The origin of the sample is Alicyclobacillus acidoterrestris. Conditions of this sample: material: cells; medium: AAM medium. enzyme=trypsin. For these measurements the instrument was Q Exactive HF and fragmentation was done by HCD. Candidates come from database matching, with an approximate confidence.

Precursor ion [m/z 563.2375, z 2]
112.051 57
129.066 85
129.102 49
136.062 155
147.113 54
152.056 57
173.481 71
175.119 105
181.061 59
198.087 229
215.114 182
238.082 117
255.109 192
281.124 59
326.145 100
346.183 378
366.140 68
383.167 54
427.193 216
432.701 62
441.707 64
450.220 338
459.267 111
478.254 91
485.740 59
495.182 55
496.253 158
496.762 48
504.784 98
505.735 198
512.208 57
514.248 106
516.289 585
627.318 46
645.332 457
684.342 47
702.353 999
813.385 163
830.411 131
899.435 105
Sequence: GAS[Phospho]QGEGLGNR
Reliability: very high
PTMs: phosphorylation on S3
Calculated monoisotopic mass: 1124.4612 Da
Share of listed intensity explained: 66%
Protein match: Ribosome-binding ATPase YchF (ychF, T0BZY0)
Location: 79-89
Order taken from the database: G1-A2, G9-N10
Peak identities:
112.051 57 n/a
129.066 85 b2
129.102 49 n/a
136.062 155 n/a
147.113 54 n/a
152.056 57 n/a
173.481 71 n/a
175.119 105 y1
181.061 59 n/a
198.087 229 b3-H3PO4
215.114 182 n/a
238.082 117 n/a
255.109 192 n/a
281.124 59 n/a
326.145 100 b4-H3PO4
346.183 378 y3
366.140 68 n/a
383.167 54 b5-H3PO4
427.193 216 n/a
432.701 62 n/a
441.707 64 n/a
450.220 338 y9-H3PO4²⁺
459.267 111 y4
478.254 91 n/a
485.740 59 y10-H3PO4²⁺
495.182 55 n/a
496.253 158 n/a
496.762 48 n/a
504.784 98 n/a
505.735 198 n/a
512.208 57 b6-H3PO4
514.248 106 prec-H3PO4²⁺
516.289 585 y5
627.318 46 y6-H2O
645.332 457 y6
684.342 47 y7-H2O
702.353 999 y7
813.385 163 y8-NH3
830.411 131 y8
899.435 105 y9-H3PO4